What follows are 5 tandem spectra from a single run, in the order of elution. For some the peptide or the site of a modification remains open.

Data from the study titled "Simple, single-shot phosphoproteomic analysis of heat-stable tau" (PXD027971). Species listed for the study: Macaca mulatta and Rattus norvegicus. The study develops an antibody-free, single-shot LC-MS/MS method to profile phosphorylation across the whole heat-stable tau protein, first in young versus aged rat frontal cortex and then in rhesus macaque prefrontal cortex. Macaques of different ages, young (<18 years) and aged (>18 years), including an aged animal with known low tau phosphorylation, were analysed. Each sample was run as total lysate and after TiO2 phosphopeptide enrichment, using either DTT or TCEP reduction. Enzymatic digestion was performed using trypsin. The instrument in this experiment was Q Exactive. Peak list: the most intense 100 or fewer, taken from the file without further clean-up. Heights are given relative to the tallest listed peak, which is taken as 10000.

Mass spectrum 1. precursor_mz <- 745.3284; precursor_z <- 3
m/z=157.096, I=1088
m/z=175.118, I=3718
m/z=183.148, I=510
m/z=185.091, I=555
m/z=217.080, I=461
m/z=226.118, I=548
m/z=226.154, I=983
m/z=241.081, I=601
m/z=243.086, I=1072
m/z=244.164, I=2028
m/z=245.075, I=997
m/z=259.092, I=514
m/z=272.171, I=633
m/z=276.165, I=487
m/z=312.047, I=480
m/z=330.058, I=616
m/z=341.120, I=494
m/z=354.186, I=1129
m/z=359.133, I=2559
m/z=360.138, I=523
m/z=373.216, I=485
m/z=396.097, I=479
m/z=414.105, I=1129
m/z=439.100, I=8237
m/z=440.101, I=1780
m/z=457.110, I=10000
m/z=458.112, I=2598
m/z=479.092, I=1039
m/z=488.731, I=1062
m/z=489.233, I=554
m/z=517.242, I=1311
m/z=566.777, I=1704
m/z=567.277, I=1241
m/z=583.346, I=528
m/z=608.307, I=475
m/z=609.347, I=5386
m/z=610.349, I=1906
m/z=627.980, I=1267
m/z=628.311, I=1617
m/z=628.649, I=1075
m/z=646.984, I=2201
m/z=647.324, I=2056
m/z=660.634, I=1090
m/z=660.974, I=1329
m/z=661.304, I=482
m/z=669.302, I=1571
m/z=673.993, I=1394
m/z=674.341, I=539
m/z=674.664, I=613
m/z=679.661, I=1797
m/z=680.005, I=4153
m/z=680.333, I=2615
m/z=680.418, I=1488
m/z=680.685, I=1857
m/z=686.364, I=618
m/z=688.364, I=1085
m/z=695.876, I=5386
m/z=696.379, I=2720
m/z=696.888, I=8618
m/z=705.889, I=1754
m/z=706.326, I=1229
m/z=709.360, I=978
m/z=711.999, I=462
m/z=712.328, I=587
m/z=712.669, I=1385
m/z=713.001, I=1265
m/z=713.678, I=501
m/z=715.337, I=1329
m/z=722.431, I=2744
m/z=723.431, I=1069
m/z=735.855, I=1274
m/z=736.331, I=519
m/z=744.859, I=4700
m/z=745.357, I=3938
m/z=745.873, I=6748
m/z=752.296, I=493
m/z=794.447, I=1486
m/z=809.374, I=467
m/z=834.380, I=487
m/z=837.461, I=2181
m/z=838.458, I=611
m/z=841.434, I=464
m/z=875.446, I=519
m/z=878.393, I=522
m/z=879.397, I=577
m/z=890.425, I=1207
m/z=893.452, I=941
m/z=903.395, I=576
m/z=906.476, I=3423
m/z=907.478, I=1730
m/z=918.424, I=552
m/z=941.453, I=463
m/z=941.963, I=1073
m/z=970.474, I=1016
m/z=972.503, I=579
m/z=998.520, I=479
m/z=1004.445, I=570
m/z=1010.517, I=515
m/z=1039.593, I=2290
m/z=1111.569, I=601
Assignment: VGPGDDRHS[Phospho]TKS[Phospho]DLPVHTR
Match confidence: likely, 65%
Also possible: VGPGDDRHST[Phospho]KS[Phospho]DLPVHTR, unlikely, 35%
Too few site-determining ions to place the modification firmly.
Ions assigned under the best match:
609.347	y5
175.118	y1
906.476	y8-98
722.431	y6
837.461	y7
610.349	y5+i
907.478	y8-98+i
566.777	y9^2
712.669	parent-98^3
713.001	parent-98^3+i
567.277	y9^2+i
157.096	b2
723.431	y6+i
226.154	a3
838.458	y7+i
903.395	b9-98
1004.445	y8
834.380	b8
276.165	y2

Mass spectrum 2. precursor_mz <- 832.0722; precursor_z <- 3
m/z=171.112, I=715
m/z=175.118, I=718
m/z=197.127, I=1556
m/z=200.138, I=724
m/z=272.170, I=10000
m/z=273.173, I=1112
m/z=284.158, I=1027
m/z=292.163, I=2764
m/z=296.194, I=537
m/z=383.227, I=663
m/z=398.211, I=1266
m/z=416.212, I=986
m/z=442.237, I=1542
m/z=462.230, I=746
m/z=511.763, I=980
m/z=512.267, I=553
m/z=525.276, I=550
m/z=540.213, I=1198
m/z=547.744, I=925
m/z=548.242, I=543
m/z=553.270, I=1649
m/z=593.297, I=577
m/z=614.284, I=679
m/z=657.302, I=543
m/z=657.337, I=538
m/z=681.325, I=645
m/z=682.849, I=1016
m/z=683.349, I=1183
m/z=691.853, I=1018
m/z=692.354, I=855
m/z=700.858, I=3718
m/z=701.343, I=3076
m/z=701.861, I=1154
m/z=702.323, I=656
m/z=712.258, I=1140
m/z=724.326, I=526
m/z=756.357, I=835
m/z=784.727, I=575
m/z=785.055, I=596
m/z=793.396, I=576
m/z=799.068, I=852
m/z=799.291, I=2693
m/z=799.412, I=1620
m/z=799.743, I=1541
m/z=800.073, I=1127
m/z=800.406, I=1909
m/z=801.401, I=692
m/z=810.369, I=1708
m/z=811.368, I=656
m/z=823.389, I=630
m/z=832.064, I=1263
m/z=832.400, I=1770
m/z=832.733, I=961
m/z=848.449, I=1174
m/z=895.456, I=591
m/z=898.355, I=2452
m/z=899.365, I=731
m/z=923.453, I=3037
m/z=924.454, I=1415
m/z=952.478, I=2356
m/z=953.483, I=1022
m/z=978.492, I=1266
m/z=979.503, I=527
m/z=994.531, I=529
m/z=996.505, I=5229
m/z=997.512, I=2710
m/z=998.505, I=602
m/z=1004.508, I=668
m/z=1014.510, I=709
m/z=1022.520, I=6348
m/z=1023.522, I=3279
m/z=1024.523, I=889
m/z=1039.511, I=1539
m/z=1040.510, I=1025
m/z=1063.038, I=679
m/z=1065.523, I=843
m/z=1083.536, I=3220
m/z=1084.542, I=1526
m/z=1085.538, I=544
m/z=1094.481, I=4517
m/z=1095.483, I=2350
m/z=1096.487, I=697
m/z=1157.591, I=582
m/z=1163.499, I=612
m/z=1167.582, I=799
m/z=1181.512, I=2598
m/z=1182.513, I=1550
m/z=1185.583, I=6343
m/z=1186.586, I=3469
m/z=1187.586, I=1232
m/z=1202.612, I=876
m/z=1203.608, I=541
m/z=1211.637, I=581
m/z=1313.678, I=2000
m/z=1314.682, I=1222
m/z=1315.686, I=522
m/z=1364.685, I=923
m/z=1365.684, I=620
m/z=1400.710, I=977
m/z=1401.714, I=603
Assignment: AKTDHGAEIVYKSPVVSGDTS[Phospho]PR
Match confidence: probable, 95%
Error: +1.9 ppm; Share of listed intensity explained: 81%; Residues whose order the peaks leave open: A1-K2, T3-D4, G6-A7, P14-V15, G18-D19, T20-S21
Ions assigned:
272.170	y2
1022.520	b10
1185.583	b11
996.505	y10-98
1094.481	y10
700.858	b13^2
1186.586	b11+i
1023.522	b10+i
1083.536	y11-98
923.453	b9
292.163	internal YK
997.512	y10-98+i
799.291	y7
1181.512	y11
898.355	y8
1095.483	y10+i
1313.678	b12
800.406	parent-98^3+3i
832.400	parent^3+i
810.369	b8
553.270	b5
799.412	parent-98^3
197.127	internal PV
1182.513	y11+i
442.237	y4-98
799.743	parent-98^3+i
1084.542	y11-98+i
924.454	b9+i
832.064	parent^3
1187.586	b11+2i
1314.682	b12+i
540.213	y4
848.449	b16^2
712.258	y6
800.073	parent-98^3+2i
273.173	y2+i
284.158	b3-17
691.853	b13-18^2
416.212	b4
511.763	b10^2
1400.710	b13
832.733	parent^3+2i
547.744	y10^2
1024.523	b10+2i
692.354	b13-18^2+i
1167.582	b11-18
462.230	b9^2
899.365	y8+i
200.138	b2
175.118	y1
1096.487	y10+2i
614.284	y6-98
1004.508	b10-18
383.227	internal SPVV
811.368	b8+i
681.325	b7
1163.499	y11-18
1401.714	b13+i
895.456	a9
1157.591	a11
1211.637	y12-98
593.297	b11^2
512.267	b10^2+i
525.276	a5
1085.538	y11-98+2i
548.242	y10^2+i
657.337	b12^2
296.194	internal PVV
994.531	a10
1315.686	b12+2i

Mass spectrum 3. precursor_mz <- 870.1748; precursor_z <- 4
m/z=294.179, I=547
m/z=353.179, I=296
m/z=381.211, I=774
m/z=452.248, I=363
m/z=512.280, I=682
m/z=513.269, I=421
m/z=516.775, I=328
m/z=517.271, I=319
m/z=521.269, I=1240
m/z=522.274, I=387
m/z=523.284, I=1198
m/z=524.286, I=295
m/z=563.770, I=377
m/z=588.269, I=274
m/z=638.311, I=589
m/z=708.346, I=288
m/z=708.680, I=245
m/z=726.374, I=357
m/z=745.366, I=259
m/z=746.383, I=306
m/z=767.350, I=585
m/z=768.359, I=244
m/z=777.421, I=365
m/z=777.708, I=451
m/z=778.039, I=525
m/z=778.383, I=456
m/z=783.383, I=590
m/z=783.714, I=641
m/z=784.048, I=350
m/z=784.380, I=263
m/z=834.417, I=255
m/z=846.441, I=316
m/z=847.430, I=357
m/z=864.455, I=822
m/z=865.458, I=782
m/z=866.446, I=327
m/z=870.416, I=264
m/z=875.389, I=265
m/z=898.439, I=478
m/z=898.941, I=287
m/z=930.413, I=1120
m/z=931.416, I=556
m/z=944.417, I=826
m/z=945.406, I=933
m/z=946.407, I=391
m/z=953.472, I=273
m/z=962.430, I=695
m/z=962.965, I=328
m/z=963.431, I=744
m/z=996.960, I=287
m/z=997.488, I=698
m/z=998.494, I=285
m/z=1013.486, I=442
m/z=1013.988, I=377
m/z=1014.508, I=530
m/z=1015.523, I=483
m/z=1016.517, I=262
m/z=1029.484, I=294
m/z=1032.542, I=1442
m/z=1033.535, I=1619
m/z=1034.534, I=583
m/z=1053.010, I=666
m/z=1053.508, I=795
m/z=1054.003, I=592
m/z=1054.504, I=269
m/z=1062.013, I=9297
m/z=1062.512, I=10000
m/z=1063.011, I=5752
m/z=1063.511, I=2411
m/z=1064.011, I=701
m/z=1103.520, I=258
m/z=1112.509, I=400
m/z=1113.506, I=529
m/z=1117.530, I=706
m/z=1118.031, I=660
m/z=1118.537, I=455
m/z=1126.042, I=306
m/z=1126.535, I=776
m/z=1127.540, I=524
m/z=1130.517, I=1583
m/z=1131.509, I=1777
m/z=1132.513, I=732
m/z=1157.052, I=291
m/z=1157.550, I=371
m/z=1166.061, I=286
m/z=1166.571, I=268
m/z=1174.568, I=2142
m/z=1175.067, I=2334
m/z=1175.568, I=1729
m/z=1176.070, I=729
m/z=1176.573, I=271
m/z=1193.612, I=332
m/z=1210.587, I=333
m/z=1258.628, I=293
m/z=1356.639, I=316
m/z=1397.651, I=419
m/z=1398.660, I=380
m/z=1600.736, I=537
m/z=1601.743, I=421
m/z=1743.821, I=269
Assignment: AKTQT[Phospho]PPASPAPQPTEERLPSSPVYEDAASFK
Match confidence: likely, 65%
Also possible: AKT[Phospho]QTPPASPAPQPTEERLPSSPVYEDAASFK, unlikely, 20%; AKTQTPPAS[Phospho]PAPQPTEERLPSSPVYEDAASFK, unlikely, 5%
Too few site-determining ions to place the modification firmly.
Organism: Macaca mulatta
Ions assigned under the best match:
1062.512	y19^2+i
1062.013	y19^2
1063.011	y19^2+2i
1063.511	y19^2+3i
1175.067	y21^2+i
1174.568	y21^2
1175.568	y21^2+2i
1130.517	b11
1032.542	b11-98
521.269	internal PPASPA
523.284	y5
930.413	y8
945.406	b9-17
944.417	b9-18
864.455	b9-98
1053.508	y19-18^2+i
865.458	b9-98+i
1126.535	y10
381.211	y3
963.431	b9+i
1176.070	y21^2+3i
1117.530	y20-17^2
962.430	b9
512.280	b5-98
1053.010	y19-18^2
1118.031	y20-17^2+i
783.714	y21^3+i
1054.003	y19-18^2+2i
783.383	y21^3
638.311	y6
767.350	y7
931.416	y8+i
294.179	y2
1113.506	b11-18+i
1127.540	y10+i
898.439	y16^2
1118.537	y20-17^2+2i
1013.486	y18^2
1397.651	y13
1112.509	b11-18
946.407	b9-17+i
522.274	internal PPASPA+i
1398.660	y13+i
563.770	y10^2
1013.988	y18^2+i
777.421	b8-98
452.248	y4
726.374	internal PTEERL
784.048	y21^3+2i
516.775	b11-98^2
962.965	y17^2
1126.042	y20^2
353.179	internal PPAS
524.286	y5+i
1029.484	y9
708.346	y19^3
898.941	y16^2+i
1166.061	y21-17^2
1054.504	y19-18^2+3i
1166.571	y21-17^2+i
875.389	b8
784.380	y21^3+3i
708.680	y19^3+i
768.359	y7+i

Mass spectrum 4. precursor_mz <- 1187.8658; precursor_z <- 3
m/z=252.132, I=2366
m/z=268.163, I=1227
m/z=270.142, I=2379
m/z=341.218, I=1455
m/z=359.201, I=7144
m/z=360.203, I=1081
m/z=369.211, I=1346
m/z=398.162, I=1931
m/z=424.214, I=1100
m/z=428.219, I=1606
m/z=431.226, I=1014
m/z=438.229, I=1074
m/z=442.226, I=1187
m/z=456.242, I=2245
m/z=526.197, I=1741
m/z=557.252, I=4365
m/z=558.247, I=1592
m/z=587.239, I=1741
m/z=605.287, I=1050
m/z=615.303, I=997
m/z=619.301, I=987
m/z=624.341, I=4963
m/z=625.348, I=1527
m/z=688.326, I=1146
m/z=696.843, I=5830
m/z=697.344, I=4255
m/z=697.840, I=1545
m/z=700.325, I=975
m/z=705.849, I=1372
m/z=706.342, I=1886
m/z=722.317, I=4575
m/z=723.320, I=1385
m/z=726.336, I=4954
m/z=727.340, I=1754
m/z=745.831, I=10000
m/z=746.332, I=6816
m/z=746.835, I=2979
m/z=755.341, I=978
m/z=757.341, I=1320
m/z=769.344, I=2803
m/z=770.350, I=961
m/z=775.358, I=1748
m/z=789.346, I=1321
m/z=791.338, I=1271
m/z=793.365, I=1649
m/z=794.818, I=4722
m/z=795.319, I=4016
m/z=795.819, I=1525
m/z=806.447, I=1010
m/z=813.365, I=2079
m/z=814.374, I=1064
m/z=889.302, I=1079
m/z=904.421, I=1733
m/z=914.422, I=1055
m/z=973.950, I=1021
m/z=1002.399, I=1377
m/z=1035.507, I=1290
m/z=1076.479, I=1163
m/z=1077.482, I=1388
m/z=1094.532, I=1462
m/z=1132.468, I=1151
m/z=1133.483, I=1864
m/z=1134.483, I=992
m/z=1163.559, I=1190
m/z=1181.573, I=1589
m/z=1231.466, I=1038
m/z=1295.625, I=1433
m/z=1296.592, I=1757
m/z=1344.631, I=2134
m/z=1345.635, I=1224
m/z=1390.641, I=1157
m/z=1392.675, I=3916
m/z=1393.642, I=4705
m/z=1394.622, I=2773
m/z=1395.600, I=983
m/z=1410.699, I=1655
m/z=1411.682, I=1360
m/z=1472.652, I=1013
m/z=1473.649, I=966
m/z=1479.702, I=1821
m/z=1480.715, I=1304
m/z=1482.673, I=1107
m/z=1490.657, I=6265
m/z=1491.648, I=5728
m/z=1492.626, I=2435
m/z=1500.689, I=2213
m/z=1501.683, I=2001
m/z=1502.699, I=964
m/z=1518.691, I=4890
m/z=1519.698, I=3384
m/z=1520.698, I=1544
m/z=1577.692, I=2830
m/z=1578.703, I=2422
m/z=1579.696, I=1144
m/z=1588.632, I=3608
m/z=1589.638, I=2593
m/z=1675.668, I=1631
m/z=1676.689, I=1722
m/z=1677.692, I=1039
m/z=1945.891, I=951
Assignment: SSPGLYTSPGQDSLQPTAVSPPYGGDIS[Phospho]PVS[Phospho]PSR
Match confidence: confident, 98%
Error: +0.2 ppm; Share of listed intensity explained: 58%; Residues whose order the peaks leave open: S1-L5, P9-L14, P16-V19, P21-Y23, G24-D26, I27-S28, P29-V30, P32-R34
Ions assigned:
745.831	y14-98^2
359.201	y3
746.332	y14-98^2+i
1490.657	y14-98
624.341	y6-98
1518.691	b15
794.818	y14^2
722.317	y6
795.319	y14^2+i
1588.632	y14
1519.698	b15+i
746.835	y14-98^2+2i
1577.692	y15-98
1589.638	y14+i
1578.703	y15-98+i
270.142	internal PTA
252.132	internal PTA-18
456.242	internal PTAVS
1500.689	b15-18
1501.683	b15-18+i
398.162	internal PGQD
706.342	b7
1133.483	y11-98
775.358	b8-18
526.197	y4
587.239	internal PPYGGD
904.421	y8-98
793.365	b8
1675.668	y15
428.219	y4-98
1520.698	b15+2i
625.348	y6-98+i
795.819	y14^2+2i
723.320	y6+i
1002.399	y8
369.211	internal PTAV
789.346	y15-98^2
791.338	y7-98
268.163	internal PGL
442.226	b5
1390.641	b14
688.326	b7-18
1579.696	y15-98+2i
424.214	b5-18
360.203	y3+i
605.287	b6
1231.466	y11
431.226	internal PGLY
1134.483	y11-98+i
619.301	internal PGLYTS
1502.699	b15-18+2i
1945.891	y19-98

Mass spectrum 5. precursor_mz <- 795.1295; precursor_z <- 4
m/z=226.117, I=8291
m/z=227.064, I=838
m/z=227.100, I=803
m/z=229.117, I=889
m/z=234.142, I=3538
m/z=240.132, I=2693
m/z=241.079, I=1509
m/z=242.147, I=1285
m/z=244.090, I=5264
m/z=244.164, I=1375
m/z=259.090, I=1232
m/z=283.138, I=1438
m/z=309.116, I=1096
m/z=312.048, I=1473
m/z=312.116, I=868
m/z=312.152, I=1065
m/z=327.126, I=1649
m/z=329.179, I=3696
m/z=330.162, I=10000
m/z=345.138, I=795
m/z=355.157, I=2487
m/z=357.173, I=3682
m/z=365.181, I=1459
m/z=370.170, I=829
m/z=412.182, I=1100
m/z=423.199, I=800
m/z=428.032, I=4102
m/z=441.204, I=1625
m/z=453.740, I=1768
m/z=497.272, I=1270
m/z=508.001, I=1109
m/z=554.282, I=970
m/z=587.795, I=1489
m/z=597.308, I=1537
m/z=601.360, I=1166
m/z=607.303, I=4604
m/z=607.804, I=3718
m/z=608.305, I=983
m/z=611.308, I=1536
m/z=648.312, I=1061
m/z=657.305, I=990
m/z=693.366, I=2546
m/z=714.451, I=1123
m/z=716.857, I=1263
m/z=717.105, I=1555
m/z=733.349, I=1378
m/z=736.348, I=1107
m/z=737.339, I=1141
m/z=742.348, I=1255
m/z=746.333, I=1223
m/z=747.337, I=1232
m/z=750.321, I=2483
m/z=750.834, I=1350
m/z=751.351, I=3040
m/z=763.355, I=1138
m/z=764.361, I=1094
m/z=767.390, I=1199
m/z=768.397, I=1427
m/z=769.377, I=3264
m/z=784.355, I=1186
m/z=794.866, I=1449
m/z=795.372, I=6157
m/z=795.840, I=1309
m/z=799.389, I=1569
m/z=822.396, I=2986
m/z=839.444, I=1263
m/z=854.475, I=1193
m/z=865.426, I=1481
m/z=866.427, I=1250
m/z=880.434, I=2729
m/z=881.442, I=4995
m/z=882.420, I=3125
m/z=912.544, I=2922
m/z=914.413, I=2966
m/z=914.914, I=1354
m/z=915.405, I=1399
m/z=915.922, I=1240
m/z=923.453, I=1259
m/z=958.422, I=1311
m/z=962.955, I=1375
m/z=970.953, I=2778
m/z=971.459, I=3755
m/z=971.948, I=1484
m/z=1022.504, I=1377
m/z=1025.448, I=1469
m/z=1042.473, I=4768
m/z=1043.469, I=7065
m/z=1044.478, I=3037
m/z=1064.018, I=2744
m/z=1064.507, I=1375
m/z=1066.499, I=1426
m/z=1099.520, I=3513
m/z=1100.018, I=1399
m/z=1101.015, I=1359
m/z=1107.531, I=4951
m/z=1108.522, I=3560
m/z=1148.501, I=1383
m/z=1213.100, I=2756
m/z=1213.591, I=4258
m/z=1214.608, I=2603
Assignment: SAGPQSQLLASVIAEKS[Phospho]RS[Phospho]PSTESQLMSK
Match confidence: probable, 85%
Error: +2.0 ppm; Share of listed intensity explained: 31%; Organism: Macaca mulatta; Residues whose order the peaks leave open: S1-Q5, S6-L8, S11-S19, P20-S21, S24-L26, S28-K29
Ions assigned:
226.117	internal AGP
1107.531	y10
971.459	y17-98^2+i
329.179	internal SQL
234.142	y2
1099.520	y20-98^2
769.377	b8
822.396	y7
914.413	y16-98^2
970.953	y17-98^2
1064.018	y19-98^2
693.366	y6
750.321	y13-98^2
327.126	internal ESQ-18
441.204	b5
865.426	b9-17
365.181	y3
283.138	internal GPQ
1100.018	y20-98^2+i
1148.501	y20^2
1022.504	b11-18
914.914	y16-98^2+i
923.453	y8
742.348	y19^3
866.427	b9-17+i
554.282	y10^2
370.170	internal GPQS
423.199	b5-18
345.138	internal ESQ